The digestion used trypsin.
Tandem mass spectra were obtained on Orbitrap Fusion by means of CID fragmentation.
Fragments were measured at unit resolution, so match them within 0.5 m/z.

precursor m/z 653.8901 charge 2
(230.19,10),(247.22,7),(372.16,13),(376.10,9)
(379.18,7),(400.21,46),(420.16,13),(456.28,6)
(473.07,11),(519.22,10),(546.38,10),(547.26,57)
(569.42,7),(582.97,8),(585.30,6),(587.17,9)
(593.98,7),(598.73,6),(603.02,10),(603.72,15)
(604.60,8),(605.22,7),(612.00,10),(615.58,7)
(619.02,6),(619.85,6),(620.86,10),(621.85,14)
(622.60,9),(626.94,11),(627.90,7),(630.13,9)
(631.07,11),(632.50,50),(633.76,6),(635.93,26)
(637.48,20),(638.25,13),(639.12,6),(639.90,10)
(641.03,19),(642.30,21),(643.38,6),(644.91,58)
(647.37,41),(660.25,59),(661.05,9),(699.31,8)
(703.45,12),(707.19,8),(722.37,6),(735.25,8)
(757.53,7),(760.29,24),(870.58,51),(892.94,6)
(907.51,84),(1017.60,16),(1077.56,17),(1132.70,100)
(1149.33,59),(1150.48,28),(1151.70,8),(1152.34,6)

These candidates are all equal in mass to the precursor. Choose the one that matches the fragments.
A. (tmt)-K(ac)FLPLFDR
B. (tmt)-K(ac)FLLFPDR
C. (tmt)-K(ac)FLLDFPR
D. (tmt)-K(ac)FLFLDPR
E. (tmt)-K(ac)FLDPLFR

Chosen: A ((tmt)-K(ac)FLPLFDR). b and y ions with a match: 11 for A, 8 for B, 7 for C, 7 for D and 7 for E.

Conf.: high, 99%
What each peak is:
372.16,a1
400.21,b1
420.16,y3-NH3
519.22,a2
547.26,b2
632.50,a3
642.30,b3-H2O
644.91,precursor-H2O++
647.37,y5
660.25,b3
661.05,b3 iso1
757.53,b4
760.29,y6
870.58,b5
907.51,y7
1017.60,b6
1132.70,b7